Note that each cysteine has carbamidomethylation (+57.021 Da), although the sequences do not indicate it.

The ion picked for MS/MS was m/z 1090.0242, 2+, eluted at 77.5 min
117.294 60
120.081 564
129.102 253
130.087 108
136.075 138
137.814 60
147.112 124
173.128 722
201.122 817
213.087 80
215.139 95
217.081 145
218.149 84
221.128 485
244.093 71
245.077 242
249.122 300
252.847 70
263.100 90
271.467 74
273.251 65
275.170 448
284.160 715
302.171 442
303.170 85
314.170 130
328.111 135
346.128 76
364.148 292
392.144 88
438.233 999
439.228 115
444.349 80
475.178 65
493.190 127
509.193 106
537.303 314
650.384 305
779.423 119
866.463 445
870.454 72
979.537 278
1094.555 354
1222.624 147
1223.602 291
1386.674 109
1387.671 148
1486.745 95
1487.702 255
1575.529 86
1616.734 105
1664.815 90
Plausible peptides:
  SLTFNETYQ[Deamidated]DISELVYGAK, 85%
  SLTFN[Deamidated]ETYQDISELVYGAK, 10%
The peaks do not settle the modification site.
Mods: deamidation on Q9 | Molecular formula: C98H147N21O35 | Calculated monoisotopic mass: 2178.0368 Da
Assigned peaks for the first candidate:
y4	438.23
b2	201.12
a2	173.13
b3-H2O	284.16
imm F	120.08
int TF-CO	221.13
y3	275.17
y8	866.46
b3	302.17
y10	1094.56
y5	537.30
y6	650.38
int TF	249.12
y11	1223.60
y9	979.54
y13	1487.70
y1-H2O	129.10
int Q[Deamidated]D	245.08
y12 isotope	1387.67
int SE	217.08
imm Y	136.08
y1	147.11
y7	779.42
y12	1386.67
y1-NH3	130.09
int LT	215.14
y2	218.15
int NE	244.09

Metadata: Taxon: Homo sapiens. Recorded for this sample: run type: blank; method: Q Exactive, nanoUPLC C18, data-dependent MS/MS. Peptides were generated by digestion with trypsin. For these spectra the fragmentation method was HCD.